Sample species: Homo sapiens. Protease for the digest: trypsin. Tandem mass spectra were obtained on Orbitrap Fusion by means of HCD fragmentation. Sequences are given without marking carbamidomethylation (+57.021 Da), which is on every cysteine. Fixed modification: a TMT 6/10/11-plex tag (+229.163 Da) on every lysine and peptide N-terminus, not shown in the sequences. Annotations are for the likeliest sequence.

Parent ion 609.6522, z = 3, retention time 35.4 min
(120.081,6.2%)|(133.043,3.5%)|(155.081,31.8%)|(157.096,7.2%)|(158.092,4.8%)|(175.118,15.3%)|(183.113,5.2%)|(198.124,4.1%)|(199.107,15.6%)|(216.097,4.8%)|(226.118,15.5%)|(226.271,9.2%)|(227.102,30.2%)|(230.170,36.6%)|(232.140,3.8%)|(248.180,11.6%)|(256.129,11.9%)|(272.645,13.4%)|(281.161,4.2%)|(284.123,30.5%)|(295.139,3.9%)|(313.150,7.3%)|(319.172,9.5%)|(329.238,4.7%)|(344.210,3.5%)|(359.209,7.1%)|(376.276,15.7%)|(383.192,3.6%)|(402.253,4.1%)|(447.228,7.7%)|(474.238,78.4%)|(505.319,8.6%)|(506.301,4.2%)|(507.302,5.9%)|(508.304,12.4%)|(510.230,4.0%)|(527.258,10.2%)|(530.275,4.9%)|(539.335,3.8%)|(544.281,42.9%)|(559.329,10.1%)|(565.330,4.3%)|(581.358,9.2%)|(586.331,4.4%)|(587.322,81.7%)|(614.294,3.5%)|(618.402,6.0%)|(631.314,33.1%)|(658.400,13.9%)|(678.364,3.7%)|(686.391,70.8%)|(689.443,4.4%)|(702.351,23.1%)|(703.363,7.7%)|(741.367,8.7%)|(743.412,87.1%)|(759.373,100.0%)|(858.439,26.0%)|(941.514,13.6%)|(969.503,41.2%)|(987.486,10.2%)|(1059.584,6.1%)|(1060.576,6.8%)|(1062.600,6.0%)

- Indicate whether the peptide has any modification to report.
  No, nothing to report.

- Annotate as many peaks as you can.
  175.118	y1 +R
232.140	y2 +G
319.172	y3 +S
447.228	y4 +Q
544.281	y5 +P
272.645	y5²⁺
631.314	y6 +S
702.351	y7 +A
759.373	y8 +G
858.439	y9 +V
987.486	y10 +E
359.209	b1 +E
474.238	b2 +D
587.322	b3 +L
686.391	b4 +V
743.412	b5 +G
969.503	b7 +PE
158.092	y1-NH3
527.258	y5-NH3
741.367	y8-H2O
559.329	a3
658.400	a4
941.514	a7
155.081	int GP
157.096	int VG
198.124	int PQ-CO
199.107	int PE-CO
216.097	int QS
226.118	int PQ
227.102	int PE
256.129	int ASP
284.123	int GPE
295.139	int SPQ-H2O
313.150	int SPQ
383.192	int VGPE
230.170	intact tag

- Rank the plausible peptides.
  EDLVGPEVGASPQSGR [99%]

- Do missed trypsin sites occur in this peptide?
  None present.